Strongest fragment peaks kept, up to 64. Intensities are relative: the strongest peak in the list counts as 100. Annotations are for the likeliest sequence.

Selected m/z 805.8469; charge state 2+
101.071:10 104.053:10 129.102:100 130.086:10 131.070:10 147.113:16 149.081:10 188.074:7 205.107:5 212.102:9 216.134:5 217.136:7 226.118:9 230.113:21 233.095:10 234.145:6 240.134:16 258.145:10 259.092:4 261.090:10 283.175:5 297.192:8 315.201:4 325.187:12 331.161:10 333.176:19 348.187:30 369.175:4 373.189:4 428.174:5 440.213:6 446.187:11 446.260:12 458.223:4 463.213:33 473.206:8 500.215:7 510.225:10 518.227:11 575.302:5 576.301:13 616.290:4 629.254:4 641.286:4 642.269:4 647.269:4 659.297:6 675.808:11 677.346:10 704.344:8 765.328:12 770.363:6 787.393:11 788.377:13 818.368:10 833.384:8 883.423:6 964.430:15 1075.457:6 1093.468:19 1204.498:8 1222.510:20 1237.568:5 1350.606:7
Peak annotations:
m/z 104.053: imm. M
m/z 129.102: y1-H2O
m/z 130.086: y1-NH3
m/z 147.113: y1
m/z 233.095: a2
m/z 258.145: y2-H2O
m/z 261.090: b2
m/z 333.176: y3
m/z 446.260: y4
m/z 500.215: b4-H2O
m/z 518.227: b4
m/z 575.302: y5
m/z 629.254: b5-H2O
m/z 647.269: b5
m/z 675.808: y11^2
m/z 704.344: y6
m/z 833.384: y7
m/z 964.430: y8
m/z 1075.457: y9-H2O
m/z 1093.468: y9
m/z 1204.498: y10-H2O
m/z 1222.510: y10
m/z 1350.606: y11
Proposed peptides:
#1 MEKEEMEEELGEK (99%)
Molecular formula: C65H107N15O28S2
Calculated monoisotopic mass: 1609.6851 Da
Precursor neutral mass: 1609.679 Da
Residues the ladder does not order: M1-E2, G11-E12

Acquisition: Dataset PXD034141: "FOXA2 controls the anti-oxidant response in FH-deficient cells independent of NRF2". The sample was prepared from Mus musculus. Experimental condition: strain: Fh1fl/fl cell line; material: cells; genotype: wild type (Fh1 floxed); time: 48 hours culture; extract: RIME immunoprecipitation, on-bead tryptic digest. The digestion used trypsin. The spectra come from Q Exactive HF, and fragmentation was by HCD.